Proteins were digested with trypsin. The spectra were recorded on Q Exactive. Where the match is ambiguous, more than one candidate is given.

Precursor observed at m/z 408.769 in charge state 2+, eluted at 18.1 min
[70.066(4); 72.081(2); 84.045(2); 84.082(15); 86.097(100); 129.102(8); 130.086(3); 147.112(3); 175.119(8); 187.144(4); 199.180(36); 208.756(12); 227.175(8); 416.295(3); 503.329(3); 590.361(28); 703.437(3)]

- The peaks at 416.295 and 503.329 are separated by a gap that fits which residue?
  With a residue mass of 87.032, serine (S) matches the gap of 87.034.

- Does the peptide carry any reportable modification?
  Negative.

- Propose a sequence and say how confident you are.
  LLSSLKR
Posterior probability: 99%
Alternatives: n/a

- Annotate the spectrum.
  86.097 (imm L/I) | 199.180 (a2) | 590.361 (y5) | 84.082 (imm K-NH3) | 175.119 (y1) | 227.175 (b2) | 416.295 (y3) | 503.329 (y4)

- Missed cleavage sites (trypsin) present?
  1 missed: after K6.